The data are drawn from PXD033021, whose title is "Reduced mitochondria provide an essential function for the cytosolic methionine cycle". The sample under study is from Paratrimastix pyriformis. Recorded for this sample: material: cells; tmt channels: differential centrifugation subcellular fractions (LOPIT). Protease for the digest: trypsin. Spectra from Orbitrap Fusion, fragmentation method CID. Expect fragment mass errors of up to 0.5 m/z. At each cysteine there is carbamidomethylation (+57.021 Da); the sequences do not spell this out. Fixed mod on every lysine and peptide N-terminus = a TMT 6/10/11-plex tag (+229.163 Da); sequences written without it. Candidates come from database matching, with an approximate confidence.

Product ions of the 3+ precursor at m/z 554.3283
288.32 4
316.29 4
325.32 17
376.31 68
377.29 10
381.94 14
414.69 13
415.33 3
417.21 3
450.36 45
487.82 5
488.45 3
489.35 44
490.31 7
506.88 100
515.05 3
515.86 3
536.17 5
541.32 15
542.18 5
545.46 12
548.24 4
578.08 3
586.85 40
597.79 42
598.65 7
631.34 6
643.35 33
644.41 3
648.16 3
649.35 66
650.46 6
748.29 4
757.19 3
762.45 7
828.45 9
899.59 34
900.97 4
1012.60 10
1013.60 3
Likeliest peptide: ELDLGAALCLK (secure, 99%)
Elemental formula: C68[13C]8H131N15[15N]2O21S | Error: -0.3 ppm | Bonds covered: 5 of 10 | Protein: Kinesin-related protein 1 (PAPYR_4179, A0ABQ8UPZ6) | Location: 18-28 | Protein's organism: Paratrimastix pyriformis | Residues whose order the peaks leave open: E1-A6
Peak annotations: 325.32 is y3++; 376.31 is y1; 377.29 is y1 M+1; 381.94 is y4++; 414.69 is b6++; 417.21 is y5++; 450.36 is b7++; 489.35 is y2; 490.31 is y2 M+1; 506.88 is b8++; 586.85 is b9++; 631.34 is y3-H2O; 643.35 is b10++; 649.35 is y3; 650.46 is y3 M+1; 762.45 is y4; 828.45 is b6; 899.59 is b7; 1012.60 is b8; 1013.60 is b8 M+1